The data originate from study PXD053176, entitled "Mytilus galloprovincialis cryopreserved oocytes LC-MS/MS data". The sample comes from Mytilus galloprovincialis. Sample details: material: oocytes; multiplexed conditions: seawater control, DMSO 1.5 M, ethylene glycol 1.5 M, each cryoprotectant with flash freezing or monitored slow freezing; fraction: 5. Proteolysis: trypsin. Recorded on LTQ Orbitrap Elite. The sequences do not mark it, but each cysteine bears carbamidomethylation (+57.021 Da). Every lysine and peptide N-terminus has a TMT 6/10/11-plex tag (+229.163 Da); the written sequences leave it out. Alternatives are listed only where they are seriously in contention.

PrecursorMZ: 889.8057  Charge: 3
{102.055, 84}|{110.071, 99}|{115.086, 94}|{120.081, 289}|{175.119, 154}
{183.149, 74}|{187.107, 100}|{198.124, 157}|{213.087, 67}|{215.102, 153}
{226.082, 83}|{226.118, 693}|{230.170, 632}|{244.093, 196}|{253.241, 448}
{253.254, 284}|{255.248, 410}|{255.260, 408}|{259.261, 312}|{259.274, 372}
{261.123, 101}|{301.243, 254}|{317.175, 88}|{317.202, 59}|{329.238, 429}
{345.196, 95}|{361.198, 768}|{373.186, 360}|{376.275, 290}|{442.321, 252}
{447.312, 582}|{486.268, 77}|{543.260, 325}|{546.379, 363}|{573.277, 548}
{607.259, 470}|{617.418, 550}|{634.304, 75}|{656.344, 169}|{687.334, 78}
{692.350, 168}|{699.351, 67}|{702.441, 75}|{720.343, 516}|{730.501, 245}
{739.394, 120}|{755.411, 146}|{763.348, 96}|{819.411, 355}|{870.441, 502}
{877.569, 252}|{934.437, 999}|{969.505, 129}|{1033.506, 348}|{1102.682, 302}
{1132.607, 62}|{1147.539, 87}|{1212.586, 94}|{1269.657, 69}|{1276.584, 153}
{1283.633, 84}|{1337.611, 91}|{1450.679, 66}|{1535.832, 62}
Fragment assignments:
376.275,y(1)+ +K
447.312,y(2)+ +A
546.379,y(3)+ +V
617.418,y(4)+ +A
730.501,y(5)+ +L
877.569,y(6)+ +F
1102.682,y(8)+ +PQ
345.196,b(1)+ +D
607.259,b(3)+ +M[+15.9949]D
720.343,b(4)+ +I
819.411,b(5)+ +V
934.437,b(6)+ +D
1033.506,b(7)+ +V
1147.539,b(8)+ +N
1276.584,b(9)+ +E
543.260,b(3)-CH4SO+
656.344,b(4)-CH4SO+
755.411,b(5)-CH4SO+
870.441,b(6)-CH4SO+
969.505,b(7)-CH4SO+
1212.586,b(9)-CH4SO+
1283.633,b(10)-CH4SO+
317.202,a(1)+
692.350,a(4)+
373.186,int PQF
486.268,int PQFL
102.055,E immonium
120.081,F immonium
230.170,whole tag
Call: DM[+15.9949]DIVDVNEAFAPQFLAVAK (confidence 0.99)
PTMs: oxidation on M2 | Elemental formula: C115[13C]8H193N25[15N]2O36S | Mass error: -2.9 ppm | Intensity explained: 54% | Cleavages seen: 15 of 19 | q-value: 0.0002 | Precursor neutral mass: 2666.395 Da | Residues whose order the peaks leave open: M2-D3, A10-A12, P13-Q14